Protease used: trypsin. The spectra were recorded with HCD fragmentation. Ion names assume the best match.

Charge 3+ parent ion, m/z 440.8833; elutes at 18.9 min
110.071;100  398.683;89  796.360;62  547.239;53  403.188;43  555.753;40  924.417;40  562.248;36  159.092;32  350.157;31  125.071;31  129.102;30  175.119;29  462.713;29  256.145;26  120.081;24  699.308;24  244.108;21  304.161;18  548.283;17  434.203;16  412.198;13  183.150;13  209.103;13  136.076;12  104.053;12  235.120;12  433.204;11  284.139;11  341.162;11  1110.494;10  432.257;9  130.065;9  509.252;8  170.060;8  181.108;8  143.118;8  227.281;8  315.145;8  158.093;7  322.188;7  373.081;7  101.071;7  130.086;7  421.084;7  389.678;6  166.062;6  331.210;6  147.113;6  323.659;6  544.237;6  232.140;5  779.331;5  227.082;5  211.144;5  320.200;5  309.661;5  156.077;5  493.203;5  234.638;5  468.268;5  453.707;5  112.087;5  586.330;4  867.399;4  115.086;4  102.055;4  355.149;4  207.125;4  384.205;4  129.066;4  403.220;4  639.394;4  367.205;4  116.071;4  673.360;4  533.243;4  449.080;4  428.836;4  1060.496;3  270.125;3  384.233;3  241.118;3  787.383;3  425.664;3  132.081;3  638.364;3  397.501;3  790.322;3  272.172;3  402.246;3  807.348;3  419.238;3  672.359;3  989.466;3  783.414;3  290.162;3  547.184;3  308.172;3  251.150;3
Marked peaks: 175.119 = y1, 304.161 = y2, 433.204 = y3, 562.248 = y4, 699.308 = y5, 350.157 = y5(2+), 796.360 = y6, 398.683 = y6(2+), 867.399 = y7, 434.203 = y7(2+), 924.417 = y8, 462.713 = y8(2+), 1110.494 = y9, 555.753 = y9(2+), 403.188 = y10(3+), 211.144 = b2, 158.093 = y1-NH3, 544.237 = y4-H2O, 779.331 = y6-NH3, 389.678 = y6-H2O(2+), 453.707 = y8-H2O(2+), 547.239 = y9-NH3(2+), 183.150 = a2, 101.071 = internal GA-CO, 129.066 = internal GA, 207.125 = internal PH-CO, 235.120 = internal PH, 244.108 = internal WG, 256.145 = internal PW-CO, 284.139 = internal PW, 315.145 = internal WGA, 341.162 = internal PWG, 412.198 = internal PWGA, 493.203 = internal PHEE, 509.252 = internal PWGAP, 102.055 = imm E, 110.071 = imm H, 112.087 = imm R-NH3, 159.092 = imm W
Proposed sequence: LPWGAPHEEER - confident
Calculated mass: 1319.6258 Da; Mass error: +1.7 ppm; Intensity explained: 69%; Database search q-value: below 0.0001; Order not fixed by the main ion series: none